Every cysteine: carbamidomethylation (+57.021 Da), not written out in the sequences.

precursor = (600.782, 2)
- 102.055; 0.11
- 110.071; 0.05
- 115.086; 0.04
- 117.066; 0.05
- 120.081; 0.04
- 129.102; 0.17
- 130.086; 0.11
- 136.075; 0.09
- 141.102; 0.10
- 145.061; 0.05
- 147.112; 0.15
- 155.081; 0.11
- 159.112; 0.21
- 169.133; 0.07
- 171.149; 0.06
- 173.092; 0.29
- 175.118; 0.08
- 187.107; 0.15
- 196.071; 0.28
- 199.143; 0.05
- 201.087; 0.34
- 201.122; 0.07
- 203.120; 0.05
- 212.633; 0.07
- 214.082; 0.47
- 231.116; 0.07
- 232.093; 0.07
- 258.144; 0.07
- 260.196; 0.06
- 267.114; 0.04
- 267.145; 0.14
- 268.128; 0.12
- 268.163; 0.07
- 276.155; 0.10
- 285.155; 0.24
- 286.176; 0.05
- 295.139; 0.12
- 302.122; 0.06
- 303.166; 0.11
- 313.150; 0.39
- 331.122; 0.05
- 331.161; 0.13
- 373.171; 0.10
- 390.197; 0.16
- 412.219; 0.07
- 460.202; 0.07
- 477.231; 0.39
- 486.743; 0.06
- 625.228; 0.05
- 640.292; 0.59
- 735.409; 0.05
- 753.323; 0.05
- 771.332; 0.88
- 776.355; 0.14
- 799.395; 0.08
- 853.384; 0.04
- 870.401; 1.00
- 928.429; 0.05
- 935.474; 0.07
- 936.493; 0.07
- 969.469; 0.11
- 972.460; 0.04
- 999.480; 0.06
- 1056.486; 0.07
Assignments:
147.112	y1
276.155	y2
390.197	y3
477.231	y4
640.292	y5
771.332	y6
870.401	y7
969.469	y8
145.061	b2
232.093	b3
331.161	b4
129.102	y1-H2O
130.086	y1-NH3
258.144	y2-H2O
373.171	y3-NH3
460.202	y4-NH3
753.323	y6-H2O
214.082	b3-H2O
313.150	b4-H2O
412.219	b5-H2O
117.066	a2
303.166	a4
159.112	internal SV-CO
171.149	internal VV-CO
187.107	internal SV
199.143	internal VV
203.120	internal VM-CO
231.116	internal VM
268.163	internal SVV-H2O
286.176	internal SVV
331.122	internal SNE
102.055	imm. E
136.075	imm. Y
Peptide call: GSSVVMYSNEK (confidence 0.99)
PTMs: none
Molecular formula: C50H81N13O19S
Theoretical neutral mass: 1199.5492 Da
Intensity explained: 67%
Bonds covered: 9 of 10
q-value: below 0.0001
Protein's organism: Mus musculus
Residues whose order the peaks leave open: G1-S2

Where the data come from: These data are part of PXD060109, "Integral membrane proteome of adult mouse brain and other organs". This one is from Mus musculus. Experimental condition: genotype: wild type; material: spleen; extract: integral membrane fraction (carbonate-extracted); time: adult. Digestion enzyme: trypsin.